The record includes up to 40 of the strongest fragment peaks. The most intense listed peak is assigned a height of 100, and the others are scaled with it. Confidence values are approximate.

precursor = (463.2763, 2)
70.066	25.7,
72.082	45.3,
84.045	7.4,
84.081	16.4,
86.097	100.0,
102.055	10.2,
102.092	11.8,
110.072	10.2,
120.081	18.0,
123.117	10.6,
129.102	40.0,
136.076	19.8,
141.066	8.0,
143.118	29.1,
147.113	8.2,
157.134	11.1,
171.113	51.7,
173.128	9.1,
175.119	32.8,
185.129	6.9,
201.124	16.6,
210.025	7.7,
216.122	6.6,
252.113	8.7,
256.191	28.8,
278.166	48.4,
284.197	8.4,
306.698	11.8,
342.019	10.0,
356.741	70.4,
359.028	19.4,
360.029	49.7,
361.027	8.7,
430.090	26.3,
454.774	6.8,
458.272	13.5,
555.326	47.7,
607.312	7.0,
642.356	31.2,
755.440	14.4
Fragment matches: P immonium = 70.07; V immonium = 72.08; L/I immonium = 86.10; a2 = 143.12; int(AL-CO) = 157.13; b2 = 171.11; int(LS-CO) = 173.13; y1 = 175.12; int(AL) = 185.13; int(LS) = 201.12; y5++ = 278.17; b3 = 284.20; y4 = 458.27; y5 = 555.33; y6 = 642.36; y7 = 755.44
Proposed peptide: VALSPPVSR
Conf.: 99%
Elemental formula: C41H72N12O12 | Calculated mass: 924.5393 Da | Share of listed intensity explained: 54% | Bonds covered: 5 of 8 | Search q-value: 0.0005 | Protein: NAD(P)-binding domain-containing protein (Esi_0008_0138, D7G711) | Protein positions: 300-308 | Species: Ectocarpus siliculosus | Precursor neutral mass: 924.538 Da

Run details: The analysed material came from Ectocarpus siliculosus. Experimental condition: strain: Ec32; material: histones from isolated nuclei; extract: acid-extracted histones, SDS-PAGE gel band, protease digest. The protease here was trypsin. Instrument used: Q Exactive HF-X. Fragmentation used: HCD.